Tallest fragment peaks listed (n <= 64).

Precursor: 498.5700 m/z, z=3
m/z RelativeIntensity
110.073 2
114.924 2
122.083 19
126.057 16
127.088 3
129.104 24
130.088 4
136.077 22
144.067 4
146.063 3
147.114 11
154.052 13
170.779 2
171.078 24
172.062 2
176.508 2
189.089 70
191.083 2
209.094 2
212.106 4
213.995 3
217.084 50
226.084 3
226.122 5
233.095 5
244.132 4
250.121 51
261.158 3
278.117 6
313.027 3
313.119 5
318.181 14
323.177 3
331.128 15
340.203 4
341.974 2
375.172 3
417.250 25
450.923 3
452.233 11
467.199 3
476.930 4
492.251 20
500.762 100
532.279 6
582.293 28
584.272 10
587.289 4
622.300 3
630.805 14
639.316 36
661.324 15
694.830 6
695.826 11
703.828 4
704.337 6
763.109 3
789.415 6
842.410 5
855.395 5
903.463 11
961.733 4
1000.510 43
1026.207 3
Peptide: SENYPNKEDVGNK (high, 99%)
Modified residues: none
Calculated monoisotopic mass: 1492.6794 Da
Share of listed intensity explained: 78%
Backbone bonds with an ion: 11 of 12
From protein: Atypical chemokine receptor 2 (ACKR2, O00590)
Taxon: Homo sapiens
Precursor neutral mass: 1492.688 Da
Residues whose order the peaks leave open: S1-E2
Identified fragments: 129.104 [y1-18], 130.088 [y1-17], 136.077 [imm. Y], 147.114 [y1], 189.089 [a2], 212.106 [internal PN], 217.084 [b2], 244.132 [y2-17], 250.121 [internal NY-28], 261.158 [y2], 278.117 [internal NY], 313.119 [b3-18], 318.181 [y3], 331.128 [b3], 340.203 [internal PNK], 375.172 [internal NYP], 417.250 [y4], 452.233 [y8^2], 492.251 [y9-17^2], 500.762 [y9^2], 532.279 [y5], 582.293 [y10^2], 584.272 [internal PNKED], 630.805 [y11-17^2], 639.316 [y11^2], 661.324 [y6], 694.830 [y12-18^2], 789.415 [y7], 903.463 [y8], 1000.510 [y9]

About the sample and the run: Biological source: Homo sapiens. The spectra were recorded with HCD fragmentation.